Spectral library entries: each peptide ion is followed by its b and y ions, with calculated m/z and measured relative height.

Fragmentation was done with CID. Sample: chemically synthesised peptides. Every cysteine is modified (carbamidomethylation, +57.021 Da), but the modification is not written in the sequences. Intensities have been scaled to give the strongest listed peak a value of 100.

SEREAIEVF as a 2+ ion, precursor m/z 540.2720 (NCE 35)
166.086 12 y1
217.082 1 b2
265.155 12 y2
287.135 1 b5^2
373.183 4 b3
394.197 9 y3
408.198 7 b7^2
432.235 1 y7^2
457.733 100 b8^2
502.226 1 b4
507.281 5 y4
573.263 4 b5
578.318 1 y5
686.347 23 b6
707.361 1 y6
815.389 34 b7
863.462 1 y7
914.458 40 b8

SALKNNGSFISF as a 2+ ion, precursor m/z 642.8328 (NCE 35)
253.118 46 y2
272.160 4 b3
343.185 1 b7^2
366.202 9 y3
400.255 4 b4
460.235 12 b9^2
513.271 11 y4
514.298 8 b5
516.777 25 b10^2
560.293 53 b11^2
563.798 33 y10^2
599.317 3 y11^2
600.303 6 y5
628.341 13 b6
657.324 3 y6
685.363 6 b7
771.367 3 y7
772.395 19 b8
885.410 11 y8
919.463 45 b9
1013.505 13 y9
1032.547 100 b10
1119.579 6 b11
1126.589 4 y10
1197.626 1 y11

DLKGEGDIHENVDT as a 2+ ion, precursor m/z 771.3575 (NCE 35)
229.118 1 b2
235.092 1 y2
334.161 1 y3
357.213 1 b3
358.167 1 b7^2
414.198 1 y7^2
414.235 1 b4
448.204 1 y4
483.238 1 b9^2
543.277 7 b5
547.759 4 b10^2
564.744 1 y10^2
577.246 3 y5
593.255 3 y11^2
600.299 6 b6
604.781 16 b11^2
654.315 54 b12^2
657.302 17 y12^2
711.828 100 b13^2
713.844 54 y13^2
714.305 54 y6
715.326 20 b7
827.389 14 y7
828.410 11 b8
942.416 2 y8
965.469 13 b9
999.438 10 y9
1094.511 9 b10
1128.480 2 y10
1185.502 20 y11
1208.554 3 b11
1307.623 1 b12
1313.597 1 y12
1422.650 1 b13

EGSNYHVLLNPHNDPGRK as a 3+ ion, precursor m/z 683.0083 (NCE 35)
229.148 1 y4^2
274.103 1 b3
303.214 1 y2
360.235 1 y3
388.146 1 b4
394.172 1 b7^2
412.212 5 y7^2
457.288 79 y4
460.738 16 y8^2
507.256 1 b9^2
517.760 7 y9^2
551.210 2 b5
564.278 2 b10^2
572.315 3 y5
574.302 7 y10^2
630.844 16 y11^2
681.333 1 b12^2
686.358 2 y6
688.269 1 b6
738.355 5 b13^2
748.908 19 y13^2
787.337 100 b7
795.868 54 b14^2
823.417 3 y7
830.439 7 y14^2
844.395 1 b15^2
887.461 5 y15^2
900.421 9 b8
920.470 4 y8
930.977 1 y16^2
950.956 3 b17^2
1013.505 3 b9
1034.513 1 y9
1127.548 6 b10
1147.597 1 y10
1224.601 1 b11
1260.681 1 y11

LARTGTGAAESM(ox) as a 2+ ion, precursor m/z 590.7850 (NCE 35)
166.053 2 y1
185.128 1 b2
253.085 61 y2
329.188 1 b7^2
341.230 16 b3
382.128 11 y3
400.225 1 b9^2
442.277 6 b4
453.165 29 y4
464.746 4 b10^2
498.724 1 y10^2
499.299 22 b5
508.262 12 b11^2
524.202 6 y5
534.243 3 y11^2
600.346 12 b6
657.368 9 b7
682.271 5 y7
728.405 52 b8
739.293 5 y8
799.442 59 b9
840.340 14 y9
928.485 100 b10
996.441 8 y10
1015.517 44 b11
1067.479 1 y11

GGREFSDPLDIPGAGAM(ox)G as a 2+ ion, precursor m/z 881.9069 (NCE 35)
271.151 1 b3
294.112 1 y3
351.133 2 y4
400.194 1 b4
422.170 1 y5
479.192 2 y6
480.233 1 b9^2
547.262 2 b5
576.245 84 y7
594.288 1 b11^2
634.294 3 b6
671.325 1 b13^2
689.329 17 y8
706.844 1 b14^2
735.355 1 b15^2
749.321 25 b7
770.873 3 b16^2
804.356 3 y9
824.885 1 y16^2
844.391 14 b17^2
846.374 2 b8
853.396 4 y17^2
917.440 1 y10
959.458 7 b9
1014.492 16 y11
1074.485 25 b10
1129.519 2 y12
1187.569 100 b11
1216.551 1 y13
1284.622 2 b12
1341.643 2 b13
1363.620 1 y14
1412.680 6 b14
1469.702 1 b15
1492.662 1 y15
1540.739 3 b16
1705.785 1 y17

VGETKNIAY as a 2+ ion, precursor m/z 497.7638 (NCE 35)
157.097 2 b2
182.081 44 y1
253.118 15 y2
258.145 1 b5^2
286.140 4 b3
304.674 1 y5^2
315.166 1 b6^2
355.198 1 y6^2
366.202 1 y3
371.708 6 b7^2
387.187 7 b4
407.227 33 b8^2
419.719 4 y7^2
448.230 1 y8^2
480.245 5 y4
515.282 2 b5
608.340 4 y5
629.325 2 b6
709.388 13 y6
742.409 30 b7
813.446 100 b8
838.430 7 y7
895.452 7 y8

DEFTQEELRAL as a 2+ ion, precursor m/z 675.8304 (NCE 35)
203.139 5 y2
245.077 5 b2
301.187 1 y5^2
359.240 21 y3
392.145 5 b3
429.738 1 y7^2
472.324 12 y4
480.261 1 y8^2
493.193 6 b4
553.796 18 y9^2
574.765 100 b9^2
601.367 26 y5
610.283 60 b10^2
618.317 3 y10^2
621.251 5 b5
730.409 14 y6
750.294 6 b6
858.468 10 y7
879.337 8 b7
959.516 12 y8
992.421 19 b8
1106.584 6 y9
1148.522 31 b9
1219.559 7 b10
1235.627 1 y10

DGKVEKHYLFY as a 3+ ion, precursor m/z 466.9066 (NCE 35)
151.079 1 b3^2
173.056 1 b2
182.081 30 y1
200.613 1 b4^2
265.134 1 b5^2
301.151 1 b3
329.150 11 y2
329.182 11 b6^2
397.711 22 b7^2
400.219 3 b4
435.729 10 y6^2
442.234 3 y3
479.243 3 b8^2
529.262 8 b5
535.785 18 b9^2
549.785 5 y8^2
605.297 1 y4
609.319 100 b10^2
613.832 2 y9^2
642.343 4 y10^2
657.357 1 b6
742.356 1 y5
794.416 1 b7
870.451 1 y6
957.479 1 b8
1070.563 1 b9
1098.562 1 y8

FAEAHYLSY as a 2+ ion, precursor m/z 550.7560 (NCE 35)
182.081 34 y1
219.113 12 b2
269.113 60 y2
348.155 4 b3
360.161 1 b6^2
377.182 1 y6^2
382.197 3 y3
416.703 2 b7^2
419.193 2 b4
441.703 2 y7^2
477.222 1 y8^2
545.261 1 y4
556.251 2 b5
682.320 3 y5
719.315 6 b6
753.357 9 y6
832.399 100 b7
882.399 31 y7
919.431 75 b8
953.436 5 y8

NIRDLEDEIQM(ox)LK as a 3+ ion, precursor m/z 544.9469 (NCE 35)
192.621 1 b3^2
228.134 6 b2
250.135 1 b4^2
260.197 4 y2
268.149 2 y4^2
306.677 3 b5^2
324.691 11 y5^2
371.198 13 b6^2
384.235 2 b3
389.212 3 y6^2
407.232 19 y3
428.712 21 b7^2
446.726 29 y7^2
493.233 43 b8^2
499.262 3 b4
511.247 4 y8^2
535.291 100 y4
549.775 3 b9^2
567.789 1 y9^2
612.346 8 b5
613.804 17 b10^2
625.303 1 y10^2
648.375 44 y5
687.322 19 b11^2
703.353 41 y11^2
741.389 28 b6
743.864 15 b12^2
759.895 3 y12^2
777.417 10 y6
856.416 8 b7
892.444 15 y7
985.458 29 b8
1021.487 1 y8
1098.543 2 b9
1226.601 1 b10
1373.637 1 b11

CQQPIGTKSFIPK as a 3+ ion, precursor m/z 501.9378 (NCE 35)
147.113 1 y1
179.128 1 y3^2
244.166 10 y2
289.096 9 b2
296.179 1 y5^2
357.250 2 y3
360.226 1 y6^2
410.750 2 y7^2
417.155 7 b3
439.261 14 y8^2
457.232 3 b8^2
495.803 100 y9^2
514.208 1 b4
544.329 30 y10^2
574.282 2 b10^2
591.350 6 y5
608.358 19 y11^2
627.292 4 b5
630.824 8 b11^2
672.388 4 y12^2
679.350 2 b12^2
684.313 1 b6
719.445 1 y6
785.361 2 b7
820.493 1 y7
877.514 4 y8
913.456 1 b8
990.598 1 y9
1000.488 1 b9
1087.651 1 y10
1147.556 1 b10
1260.641 1 b11

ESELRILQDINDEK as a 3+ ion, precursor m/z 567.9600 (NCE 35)
217.082 2 b2
253.116 1 y4^2
276.155 7 y2
309.658 7 y5^2
346.124 1 b3
364.701 1 b6^2
367.172 8 y6^2
391.182 6 y3
421.243 6 b7^2
431.201 41 y7^2
459.209 1 b4
485.272 5 b8^2
487.743 22 y8^2
505.225 75 y4
542.785 3 b9^2
544.285 9 y9^2
599.327 5 b10^2
615.310 3 b5
618.309 23 y5
622.336 57 y10^2
656.349 1 b11^2
678.878 24 y11^2
713.862 4 b12^2
728.394 2 b6
733.336 88 y6
743.399 23 y12^2
778.384 4 b13^2
786.915 2 y13^2
841.478 3 b7
861.395 100 y7
969.536 1 b8
974.479 9 y8
1084.563 1 b9
1087.563 1 y9